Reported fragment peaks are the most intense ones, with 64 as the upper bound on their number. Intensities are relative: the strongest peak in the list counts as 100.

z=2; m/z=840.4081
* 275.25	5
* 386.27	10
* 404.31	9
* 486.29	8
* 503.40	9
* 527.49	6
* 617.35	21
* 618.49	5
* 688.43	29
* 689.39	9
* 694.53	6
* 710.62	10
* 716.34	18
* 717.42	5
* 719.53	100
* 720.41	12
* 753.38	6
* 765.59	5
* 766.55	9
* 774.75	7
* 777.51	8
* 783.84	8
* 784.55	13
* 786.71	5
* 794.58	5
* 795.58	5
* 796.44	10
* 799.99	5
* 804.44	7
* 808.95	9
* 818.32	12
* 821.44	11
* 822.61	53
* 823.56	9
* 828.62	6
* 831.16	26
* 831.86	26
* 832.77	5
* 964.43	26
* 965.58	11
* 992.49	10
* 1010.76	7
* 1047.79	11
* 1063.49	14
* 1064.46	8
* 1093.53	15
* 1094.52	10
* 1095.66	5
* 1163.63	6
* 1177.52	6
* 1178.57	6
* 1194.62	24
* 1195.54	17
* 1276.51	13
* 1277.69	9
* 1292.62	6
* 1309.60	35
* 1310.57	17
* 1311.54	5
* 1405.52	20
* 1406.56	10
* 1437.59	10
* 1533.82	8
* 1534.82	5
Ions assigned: {"y2": 275.25, "y3": 404.31, "y4": 503.40, "y5": 617.35, "y6": 688.43, "y8": 964.43, "y9": 1093.53, "y10": 1194.62, "y11": 1309.60, "y12": 1437.59, "y12^2": 719.53, "y13^2": 783.84, "b6": 716.34, "b8": 992.49, "b9": 1063.49, "b11": 1276.51, "b12": 1405.52, "b13": 1533.82, "y3-18": 386.27, "y7-17": 818.32, "y11-17": 1292.62, "y5 13C": 618.49, "y6 13C": 689.39, "b6 13C": 717.42, "y8 13C": 965.58, "b9 13C": 1064.46, "y9 13C": 1094.52, "y10 13C": 1195.54, "b11 13C": 1277.69, "y11 13C": 1310.57, "b12 13C": 1406.56, "b13 13C": 1534.82}
Best match: IEKDTEEFANVEQK [0.99]
PTMs: none; Precursor mass error: -2.0 ppm; Matched intensity: 62%; Backbone bonds with an ion: 12 of 13; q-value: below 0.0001; Residues the ladder does not order: E7-F8

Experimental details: The study's record names Bathymodiolus thermophilus and Bathymodiolus azoricus. Proteins were subjected to digestion with trypsin. Fragment masses are of low resolution, good to about 0.5 m/z.